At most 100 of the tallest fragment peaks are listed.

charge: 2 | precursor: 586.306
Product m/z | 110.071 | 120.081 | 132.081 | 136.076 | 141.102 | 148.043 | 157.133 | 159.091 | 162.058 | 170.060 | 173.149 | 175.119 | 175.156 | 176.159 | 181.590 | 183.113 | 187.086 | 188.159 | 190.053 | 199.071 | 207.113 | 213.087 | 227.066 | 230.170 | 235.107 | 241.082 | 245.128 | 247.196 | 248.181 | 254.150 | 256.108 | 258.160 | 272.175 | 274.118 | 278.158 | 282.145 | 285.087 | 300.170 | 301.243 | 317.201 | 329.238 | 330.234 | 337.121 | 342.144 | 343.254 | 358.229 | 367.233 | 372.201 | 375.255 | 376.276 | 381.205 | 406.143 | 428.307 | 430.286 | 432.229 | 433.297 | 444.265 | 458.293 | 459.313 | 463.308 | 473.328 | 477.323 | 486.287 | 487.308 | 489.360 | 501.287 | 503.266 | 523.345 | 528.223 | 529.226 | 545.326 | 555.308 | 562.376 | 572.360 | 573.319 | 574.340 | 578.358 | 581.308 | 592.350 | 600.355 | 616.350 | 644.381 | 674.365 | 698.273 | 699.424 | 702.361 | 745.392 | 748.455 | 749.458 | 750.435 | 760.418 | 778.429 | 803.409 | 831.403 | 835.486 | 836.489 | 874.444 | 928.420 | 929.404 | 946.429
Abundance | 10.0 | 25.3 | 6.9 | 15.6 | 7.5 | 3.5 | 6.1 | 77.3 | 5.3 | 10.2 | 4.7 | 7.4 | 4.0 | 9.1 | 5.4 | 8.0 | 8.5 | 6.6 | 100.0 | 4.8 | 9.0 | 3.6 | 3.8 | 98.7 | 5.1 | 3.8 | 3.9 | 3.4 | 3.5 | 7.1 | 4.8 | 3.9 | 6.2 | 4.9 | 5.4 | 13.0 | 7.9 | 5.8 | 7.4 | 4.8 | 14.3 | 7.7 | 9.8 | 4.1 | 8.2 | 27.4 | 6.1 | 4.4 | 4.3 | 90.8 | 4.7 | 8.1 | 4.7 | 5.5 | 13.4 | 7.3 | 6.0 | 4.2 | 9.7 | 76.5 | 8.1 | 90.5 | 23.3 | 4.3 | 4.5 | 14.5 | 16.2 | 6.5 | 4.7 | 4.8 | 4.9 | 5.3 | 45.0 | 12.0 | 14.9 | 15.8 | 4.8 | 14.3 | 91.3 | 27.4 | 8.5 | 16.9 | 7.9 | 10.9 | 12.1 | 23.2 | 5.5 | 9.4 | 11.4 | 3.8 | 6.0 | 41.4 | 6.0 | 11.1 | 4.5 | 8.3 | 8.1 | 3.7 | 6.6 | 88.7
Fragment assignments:
120.081: imm. F
159.091: imm. W
162.058: a1
190.053: b1
230.170: cleaved tag
337.121: b2
376.276: y1
406.143: b3-H2O
463.308: y2
562.376: y3
748.455: y4
835.486: y5
Assignment: (ac)-M(ox)FSWVSK(tmt)
Probability: 0.99
Chemical formula: C52[13C]4H83N10[15N]O14S | Calculated mass: 1170.5946 Da | Bond coverage: 6 of 6 | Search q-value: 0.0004 | Order not fixed by the main ion series: none

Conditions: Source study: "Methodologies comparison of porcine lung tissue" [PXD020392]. The sample material stems from Sus scrofa domesticus. Conditions of this sample: material: lung tissue; tmt mix: control and hydrogen sulfide inhalation lung samples; fraction: fraction 4. Cleaved with trypsin. Fragmentation was carried out by HCD, with Orbitrap Fusion Lumos as the instrument.